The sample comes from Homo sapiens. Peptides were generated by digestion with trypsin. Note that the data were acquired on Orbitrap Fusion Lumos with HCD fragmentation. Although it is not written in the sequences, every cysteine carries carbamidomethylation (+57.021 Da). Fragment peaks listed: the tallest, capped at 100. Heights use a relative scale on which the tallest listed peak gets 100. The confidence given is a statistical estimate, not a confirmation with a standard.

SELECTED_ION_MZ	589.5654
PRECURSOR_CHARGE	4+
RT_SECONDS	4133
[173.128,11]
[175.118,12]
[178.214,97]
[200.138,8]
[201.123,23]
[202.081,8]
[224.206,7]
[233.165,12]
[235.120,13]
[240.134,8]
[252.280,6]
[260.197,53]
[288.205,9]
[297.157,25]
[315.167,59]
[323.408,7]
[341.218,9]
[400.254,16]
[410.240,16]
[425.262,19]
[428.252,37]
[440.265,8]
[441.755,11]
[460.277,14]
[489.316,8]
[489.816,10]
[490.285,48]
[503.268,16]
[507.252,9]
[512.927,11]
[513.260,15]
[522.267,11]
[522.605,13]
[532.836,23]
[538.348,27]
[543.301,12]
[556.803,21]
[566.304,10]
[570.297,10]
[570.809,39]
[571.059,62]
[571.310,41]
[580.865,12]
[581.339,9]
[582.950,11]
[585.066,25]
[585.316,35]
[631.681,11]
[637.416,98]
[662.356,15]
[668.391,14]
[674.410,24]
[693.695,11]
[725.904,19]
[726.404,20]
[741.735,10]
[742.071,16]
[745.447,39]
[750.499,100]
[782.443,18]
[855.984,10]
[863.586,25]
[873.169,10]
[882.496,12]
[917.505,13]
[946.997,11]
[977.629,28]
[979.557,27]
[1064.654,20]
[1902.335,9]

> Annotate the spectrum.
y2 (260.20) | y8++ (441.76) | y4 (460.28) | y9++ (490.29) | prec-H2O++++ (585.07) | prec-NH3++++ (585.32) | y12++ (668.39) | y6 (674.41) | y13++ (725.90) | y13++ 13C (726.40) | y7 (745.45) | y14++ (782.44) | y15++ (855.98) | y8 (882.50) | y9 (979.56)

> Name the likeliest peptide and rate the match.
* EK(gg)LCFLDKVEPHATIAEIK - 99%

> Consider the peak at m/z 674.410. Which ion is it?
m/z: 674.410 | Ion: y6 | Description: the last 6 residues (TIAEIK), charge 1+